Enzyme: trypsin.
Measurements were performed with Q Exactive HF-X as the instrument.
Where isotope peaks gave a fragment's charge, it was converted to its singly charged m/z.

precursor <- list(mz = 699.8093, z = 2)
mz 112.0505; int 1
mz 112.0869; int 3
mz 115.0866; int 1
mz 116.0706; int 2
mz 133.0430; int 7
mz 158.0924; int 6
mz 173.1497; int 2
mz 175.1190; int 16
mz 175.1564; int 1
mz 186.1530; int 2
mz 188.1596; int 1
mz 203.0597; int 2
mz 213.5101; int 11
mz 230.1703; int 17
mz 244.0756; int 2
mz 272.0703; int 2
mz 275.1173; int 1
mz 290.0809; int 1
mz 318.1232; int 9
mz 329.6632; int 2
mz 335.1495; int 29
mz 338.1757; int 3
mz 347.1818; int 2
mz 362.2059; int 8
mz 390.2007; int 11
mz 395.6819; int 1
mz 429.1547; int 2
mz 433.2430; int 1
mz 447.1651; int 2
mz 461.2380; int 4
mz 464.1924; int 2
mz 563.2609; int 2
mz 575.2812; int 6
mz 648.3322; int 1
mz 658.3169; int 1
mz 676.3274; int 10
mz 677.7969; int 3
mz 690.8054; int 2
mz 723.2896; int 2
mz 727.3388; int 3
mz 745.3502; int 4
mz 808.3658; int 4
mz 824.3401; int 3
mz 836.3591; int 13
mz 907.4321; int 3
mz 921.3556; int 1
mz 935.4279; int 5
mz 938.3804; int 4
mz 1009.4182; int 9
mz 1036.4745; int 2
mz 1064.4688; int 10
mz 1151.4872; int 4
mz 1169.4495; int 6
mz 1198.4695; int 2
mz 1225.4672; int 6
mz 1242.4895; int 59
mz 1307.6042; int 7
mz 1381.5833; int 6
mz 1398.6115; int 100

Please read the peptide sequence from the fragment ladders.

The precursor ion (m/z 699.8093, charge 2+) has a neutral mass of 1397.604 Da.

y series, C-terminal end first, starting from the mass of water plus a proton (19.018):
y1 175.1190: +156.1012 = R
y2 335.1495: +160.0305 = C(+57.02)
y3 464.1924: +129.0429 = E
y4 563.2609: +99.0685 = V
y5 723.2896: +160.0287 = C(+57.02)
y6 824.3401: +101.0505 = T
y7 938.3804: +114.0403 = N
y8 1009.4182: +71.0378 = A
Remainder from the last y ion to MH+: 389.19 = C(+57.02) with the terminal +229.16

Reading the b ions from the N-terminus, with a proton (1.007) as the start:
b1 390.2007: +389.1934 = C(+57.02) with the terminal +229.16
b2 461.2380: +71.0373 = A
b3 575.2812: +114.0432 = N
b4 676.3274: +101.0462 = T
b5 836.3591: +160.0317 = C(+57.02)
b6 935.4279: +99.0688 = V
b7 1064.4688: +129.0409 = E
Delta (MH+ - H2O - last b): 316.13 = a gap that fits C(+57.02) + R (order open)

Spectrum assigned to [TMT6plex]-C[Carbamidomethyl]ANTC[Carbamidomethyl]VEC[Carbamidomethyl]R (calc. 1397.605 Da).

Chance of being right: 0.99
Identified fragments: p at 1398.6115 | y2 at 335.1495 | cleaved tag at 230.1703 | y1 at 175.1190 | b5 at 836.3591 | b1 at 390.2007 | b4 at 676.3274 | b7 at 1064.4688 | y8 at 1009.4182 | y2-NH3 at 318.1232 | a1 at 362.2059 | C(cam) immonium at 133.0430 | b3 at 575.2812 | y1-NH3 at 158.0924 | b6 at 935.4279 | y7 at 938.3804 | a5 at 808.3658 | b2 at 461.2380 | y6 at 824.3401 | a6 at 907.4321 | R-NH3 immonium at 112.0869 | a7 at 1036.4745 | p-H2O++ at 690.8054 | y4 at 563.2609 | y3 at 464.1924 | y3-NH3 at 447.1651 | y5 at 723.2896 | a4 at 648.3322 | b4-H2O at 658.3169 | a2 at 433.2430 | y7-NH3 at 921.3556